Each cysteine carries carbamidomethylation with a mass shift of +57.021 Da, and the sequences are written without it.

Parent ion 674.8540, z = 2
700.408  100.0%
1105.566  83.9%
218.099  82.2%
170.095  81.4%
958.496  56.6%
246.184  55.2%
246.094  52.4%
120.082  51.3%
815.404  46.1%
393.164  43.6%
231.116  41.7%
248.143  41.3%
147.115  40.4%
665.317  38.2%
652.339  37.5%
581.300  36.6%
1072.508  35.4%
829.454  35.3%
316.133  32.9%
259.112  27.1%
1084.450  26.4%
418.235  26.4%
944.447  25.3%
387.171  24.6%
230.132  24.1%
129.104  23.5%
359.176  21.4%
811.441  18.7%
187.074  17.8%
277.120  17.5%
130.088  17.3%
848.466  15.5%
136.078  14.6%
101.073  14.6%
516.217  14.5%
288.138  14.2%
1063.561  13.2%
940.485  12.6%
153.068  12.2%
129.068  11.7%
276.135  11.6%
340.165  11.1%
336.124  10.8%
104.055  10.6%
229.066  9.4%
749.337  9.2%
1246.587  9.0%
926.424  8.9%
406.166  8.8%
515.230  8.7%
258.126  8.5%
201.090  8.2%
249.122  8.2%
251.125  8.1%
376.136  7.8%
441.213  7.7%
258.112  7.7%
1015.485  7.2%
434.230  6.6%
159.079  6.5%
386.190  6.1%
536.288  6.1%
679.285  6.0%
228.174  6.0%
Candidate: GEVSQGMILSAEK [0.90]
Modifications: none; Calculated mass: 1347.6704 Da; Intensity explained: 10%; Backbone bonds with an ion: 5 of 12; Protein: Methionine--tRNA ligase (metG, A0AAW9JS14); Position in protein: 639-651; Protein's organism: Carnobacterium maltaromaticum; Neutral mass: 1347.693 Da; Order taken from the database: G1-E2, S4-Q5, G6-L9, S10-E12
Identified fragments: Q immonium (101.07) | M immonium (104.06) | y1-H2O+ (129.10) | y1-NH3+ (130.09) | y1+ (147.12) | a2+ (159.08) | b2+ (187.07) | y4+ (434.23) | y8+ (848.47) | y10+ (1063.56)
Another precursor seems to contribute: QFGAEYAYGDVK, 2+, precursor 674.32. Ions: y2+ (246.18) | y4+ (418.24) | y5+ (581.30) | y6+ (652.34) | y7+ (815.40) | y8+ (944.45) | y9+ (1015.49) | y10+ (1072.51)

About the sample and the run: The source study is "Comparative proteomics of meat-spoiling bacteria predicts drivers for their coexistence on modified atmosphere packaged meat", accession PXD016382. The sample: material: bacterial cells; medium: meat simulation medium; time: exponential growth phase. Digest: trypsin. The measurements used Q Exactive HF-X as the mass spectrometer and HCD for fragmentation.